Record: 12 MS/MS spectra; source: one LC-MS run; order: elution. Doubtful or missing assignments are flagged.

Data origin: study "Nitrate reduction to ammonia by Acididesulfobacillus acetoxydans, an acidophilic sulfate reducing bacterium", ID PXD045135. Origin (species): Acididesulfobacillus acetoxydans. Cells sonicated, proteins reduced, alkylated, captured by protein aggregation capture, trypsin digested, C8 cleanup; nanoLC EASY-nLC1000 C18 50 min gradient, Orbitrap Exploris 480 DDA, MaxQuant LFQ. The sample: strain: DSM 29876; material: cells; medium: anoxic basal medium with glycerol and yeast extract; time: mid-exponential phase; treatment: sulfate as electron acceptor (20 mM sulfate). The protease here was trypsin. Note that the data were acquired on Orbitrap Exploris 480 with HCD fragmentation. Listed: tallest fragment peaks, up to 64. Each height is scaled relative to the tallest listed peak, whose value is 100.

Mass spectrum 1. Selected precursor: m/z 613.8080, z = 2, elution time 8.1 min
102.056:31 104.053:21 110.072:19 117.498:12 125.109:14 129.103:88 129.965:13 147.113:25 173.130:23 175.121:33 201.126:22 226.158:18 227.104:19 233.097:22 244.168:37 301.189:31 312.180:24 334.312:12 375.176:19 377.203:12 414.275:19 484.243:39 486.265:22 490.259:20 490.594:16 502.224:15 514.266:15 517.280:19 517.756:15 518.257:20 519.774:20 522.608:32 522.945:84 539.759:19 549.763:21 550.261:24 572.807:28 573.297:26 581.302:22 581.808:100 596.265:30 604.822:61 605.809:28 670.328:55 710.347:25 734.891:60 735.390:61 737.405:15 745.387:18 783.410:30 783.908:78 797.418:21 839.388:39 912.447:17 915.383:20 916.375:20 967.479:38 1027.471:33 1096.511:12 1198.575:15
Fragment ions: nothing assigned
Top candidate: unidentified

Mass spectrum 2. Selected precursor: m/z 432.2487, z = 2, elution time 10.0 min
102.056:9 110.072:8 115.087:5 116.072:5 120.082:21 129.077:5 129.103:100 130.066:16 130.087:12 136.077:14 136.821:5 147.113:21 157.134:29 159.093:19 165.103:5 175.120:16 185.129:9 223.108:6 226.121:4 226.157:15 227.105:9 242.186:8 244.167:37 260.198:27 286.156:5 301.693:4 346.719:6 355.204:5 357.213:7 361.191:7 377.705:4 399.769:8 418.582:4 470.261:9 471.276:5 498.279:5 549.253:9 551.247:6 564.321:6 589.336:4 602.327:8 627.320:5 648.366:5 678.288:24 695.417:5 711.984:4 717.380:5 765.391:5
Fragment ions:
147.113 y1
260.198 y2
648.366 y6
717.380 b7
129.103 y1-18
130.087 y1-17
242.186 y2-18
102.056 imm(E)
Top candidate: KSATESLK
How sure: possible, 60%

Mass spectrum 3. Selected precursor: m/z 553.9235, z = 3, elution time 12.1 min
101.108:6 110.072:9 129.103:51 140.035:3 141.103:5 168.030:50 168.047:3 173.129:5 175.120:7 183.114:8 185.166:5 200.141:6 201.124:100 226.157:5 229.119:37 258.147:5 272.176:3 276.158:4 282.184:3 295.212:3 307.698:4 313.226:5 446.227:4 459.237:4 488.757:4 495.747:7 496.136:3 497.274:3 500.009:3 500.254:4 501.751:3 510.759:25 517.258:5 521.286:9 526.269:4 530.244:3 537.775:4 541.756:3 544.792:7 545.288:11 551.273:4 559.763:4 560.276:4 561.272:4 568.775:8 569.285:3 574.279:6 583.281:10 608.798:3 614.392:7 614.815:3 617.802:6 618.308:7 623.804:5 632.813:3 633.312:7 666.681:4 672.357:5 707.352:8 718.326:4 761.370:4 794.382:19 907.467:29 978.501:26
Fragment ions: nothing assigned
Top candidate: no reliable match

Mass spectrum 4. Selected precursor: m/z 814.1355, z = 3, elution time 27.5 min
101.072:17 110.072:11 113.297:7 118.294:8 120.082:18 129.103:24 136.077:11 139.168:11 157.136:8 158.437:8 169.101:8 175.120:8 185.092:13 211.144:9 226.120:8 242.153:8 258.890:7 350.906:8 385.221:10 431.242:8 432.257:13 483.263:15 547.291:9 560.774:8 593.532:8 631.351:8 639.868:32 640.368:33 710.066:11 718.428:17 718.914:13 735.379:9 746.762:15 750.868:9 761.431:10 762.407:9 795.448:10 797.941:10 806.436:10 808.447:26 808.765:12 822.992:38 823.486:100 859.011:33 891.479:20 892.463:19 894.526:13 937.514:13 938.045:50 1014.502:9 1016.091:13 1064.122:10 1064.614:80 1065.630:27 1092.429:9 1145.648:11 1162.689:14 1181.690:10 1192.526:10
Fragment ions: nothing assigned
Top candidate: no peptide assigned

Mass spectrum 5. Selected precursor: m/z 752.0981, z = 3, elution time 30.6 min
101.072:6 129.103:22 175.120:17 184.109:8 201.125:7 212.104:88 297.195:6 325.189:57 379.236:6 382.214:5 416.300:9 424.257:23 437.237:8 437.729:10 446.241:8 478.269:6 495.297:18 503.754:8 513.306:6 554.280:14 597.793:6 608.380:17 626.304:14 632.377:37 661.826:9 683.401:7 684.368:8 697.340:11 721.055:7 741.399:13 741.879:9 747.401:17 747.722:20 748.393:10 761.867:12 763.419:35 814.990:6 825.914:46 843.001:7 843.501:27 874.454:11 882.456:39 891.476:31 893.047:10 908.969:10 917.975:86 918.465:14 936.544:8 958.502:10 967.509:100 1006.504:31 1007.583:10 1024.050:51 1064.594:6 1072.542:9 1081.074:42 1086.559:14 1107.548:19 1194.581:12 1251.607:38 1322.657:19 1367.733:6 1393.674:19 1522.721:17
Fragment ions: nothing assigned
Top candidate: unknown

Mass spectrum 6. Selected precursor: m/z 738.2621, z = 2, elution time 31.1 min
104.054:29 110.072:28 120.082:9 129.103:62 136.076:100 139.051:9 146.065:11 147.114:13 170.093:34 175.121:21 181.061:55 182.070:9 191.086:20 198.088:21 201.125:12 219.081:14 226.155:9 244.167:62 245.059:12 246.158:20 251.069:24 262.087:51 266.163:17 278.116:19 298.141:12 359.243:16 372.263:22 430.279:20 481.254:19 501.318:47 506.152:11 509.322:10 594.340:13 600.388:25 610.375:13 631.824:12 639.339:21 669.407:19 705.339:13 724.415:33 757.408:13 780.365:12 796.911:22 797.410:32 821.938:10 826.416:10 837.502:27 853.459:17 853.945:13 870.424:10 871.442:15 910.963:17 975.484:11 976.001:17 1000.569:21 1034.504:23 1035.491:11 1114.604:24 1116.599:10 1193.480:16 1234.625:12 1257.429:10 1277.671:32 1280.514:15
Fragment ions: nothing assigned
Top candidate: unknown
A peptide near this m/z would explain some peaks: NM[Oxidation]EDIDSIYNYINTHKPK/3 at m/z 737.69, with y1 147.114, y2 244.167, b2 262.087, y3 372.263, b4 506.152, y4 509.322, y6 724.415, y9 1114.604, y10 1277.671

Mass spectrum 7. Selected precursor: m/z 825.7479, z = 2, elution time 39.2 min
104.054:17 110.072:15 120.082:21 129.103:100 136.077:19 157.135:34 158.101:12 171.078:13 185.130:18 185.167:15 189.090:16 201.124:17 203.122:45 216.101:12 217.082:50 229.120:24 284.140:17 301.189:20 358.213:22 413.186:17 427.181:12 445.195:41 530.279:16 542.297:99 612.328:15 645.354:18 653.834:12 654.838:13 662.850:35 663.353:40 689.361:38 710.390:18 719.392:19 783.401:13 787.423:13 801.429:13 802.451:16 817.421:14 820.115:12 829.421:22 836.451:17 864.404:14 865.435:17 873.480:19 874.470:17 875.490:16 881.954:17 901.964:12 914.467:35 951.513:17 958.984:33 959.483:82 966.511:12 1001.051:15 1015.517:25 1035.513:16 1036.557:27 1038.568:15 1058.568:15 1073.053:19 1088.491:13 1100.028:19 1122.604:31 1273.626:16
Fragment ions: nothing assigned
Top candidate: no peptide assigned
A peptide near this m/z would explain some peaks: MVKDVHRDLQTIYALFPSGPGK/3 at m/z 824.78, with y3 301.189, y6 542.297, y7 689.361, y8 802.451, y9 873.480

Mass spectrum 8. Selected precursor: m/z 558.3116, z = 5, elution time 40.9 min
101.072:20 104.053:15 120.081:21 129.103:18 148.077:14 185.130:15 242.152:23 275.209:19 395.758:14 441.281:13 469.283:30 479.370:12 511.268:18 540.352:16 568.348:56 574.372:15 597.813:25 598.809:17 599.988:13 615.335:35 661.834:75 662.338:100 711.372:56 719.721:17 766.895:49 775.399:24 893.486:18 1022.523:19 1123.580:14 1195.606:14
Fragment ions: nothing assigned
Top candidate: unassigned

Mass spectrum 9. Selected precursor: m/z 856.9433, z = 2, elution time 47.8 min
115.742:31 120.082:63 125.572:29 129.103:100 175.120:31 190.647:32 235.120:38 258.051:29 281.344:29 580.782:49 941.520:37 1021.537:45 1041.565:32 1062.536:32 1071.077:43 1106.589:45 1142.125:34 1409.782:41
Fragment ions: nothing assigned
Top candidate: unidentified

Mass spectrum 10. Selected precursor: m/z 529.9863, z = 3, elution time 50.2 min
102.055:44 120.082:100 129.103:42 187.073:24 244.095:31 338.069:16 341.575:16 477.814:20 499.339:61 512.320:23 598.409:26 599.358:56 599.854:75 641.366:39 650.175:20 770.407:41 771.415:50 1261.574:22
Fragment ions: nothing assigned
Top candidate: not identified

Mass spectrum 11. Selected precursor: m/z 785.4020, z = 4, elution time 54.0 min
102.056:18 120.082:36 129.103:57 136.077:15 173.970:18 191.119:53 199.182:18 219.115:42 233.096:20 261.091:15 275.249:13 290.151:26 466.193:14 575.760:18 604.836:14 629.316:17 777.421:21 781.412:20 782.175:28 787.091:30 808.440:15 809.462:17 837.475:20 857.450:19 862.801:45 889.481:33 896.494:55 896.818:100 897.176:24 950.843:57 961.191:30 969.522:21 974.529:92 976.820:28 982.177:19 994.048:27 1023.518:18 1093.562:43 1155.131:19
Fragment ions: nothing assigned
Top candidate: none found

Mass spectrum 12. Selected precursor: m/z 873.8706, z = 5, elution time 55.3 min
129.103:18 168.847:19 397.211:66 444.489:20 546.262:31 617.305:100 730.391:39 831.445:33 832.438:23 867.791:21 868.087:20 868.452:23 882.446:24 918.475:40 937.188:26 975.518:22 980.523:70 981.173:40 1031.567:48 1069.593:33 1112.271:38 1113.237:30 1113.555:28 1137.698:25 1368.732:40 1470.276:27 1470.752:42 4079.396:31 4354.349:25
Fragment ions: nothing assigned
Top candidate: no reliable match